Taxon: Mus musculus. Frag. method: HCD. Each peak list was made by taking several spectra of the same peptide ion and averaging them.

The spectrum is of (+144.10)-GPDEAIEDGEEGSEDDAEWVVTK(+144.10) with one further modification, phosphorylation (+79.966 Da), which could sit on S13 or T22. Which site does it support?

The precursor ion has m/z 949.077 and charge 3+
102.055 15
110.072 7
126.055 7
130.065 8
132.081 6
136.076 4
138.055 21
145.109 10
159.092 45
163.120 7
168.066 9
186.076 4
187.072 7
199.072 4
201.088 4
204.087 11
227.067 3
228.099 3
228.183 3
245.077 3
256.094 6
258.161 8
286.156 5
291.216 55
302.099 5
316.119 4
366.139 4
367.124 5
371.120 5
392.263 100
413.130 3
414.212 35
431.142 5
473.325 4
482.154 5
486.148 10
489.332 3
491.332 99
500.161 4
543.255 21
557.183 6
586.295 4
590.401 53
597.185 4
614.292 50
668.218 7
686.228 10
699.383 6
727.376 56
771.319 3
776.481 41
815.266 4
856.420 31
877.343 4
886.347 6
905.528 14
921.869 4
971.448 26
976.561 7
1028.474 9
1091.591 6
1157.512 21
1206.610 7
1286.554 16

The peptide is (+144.10)-GPDEAIEDGEEGS(+79.97)EDDAEWVVTK(+144.10); the site is S13. The evidence from y2 at 392.263, y3 at 491.332 and y4 at 590.401 fits S13 and not T22.

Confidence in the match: 0.99
Identified fragments:
imm. E	102.055
whole tag	145.109
imm. W	159.092
internal-GE	187.072
internal-EA	201.088
internal-DE-H2O	227.067
internal-DE	245.077
internal-WV-CO	258.161
internal-WV	286.156
y1	291.216
internal-EDG	302.099
internal-DEA	316.119
y2	392.263
b3	414.212
internal-EDGE	431.142
y3-H2O	473.325
y3	491.332
b4	543.255
a5	586.295
y4	590.401
b5	614.292
a6	699.383
b6	727.376
y5	776.481
b7	856.420
y6	905.528
b8	971.448
y7	976.561
b9	1028.474
y8	1091.591
b10	1157.512
y9	1206.610
b11	1286.554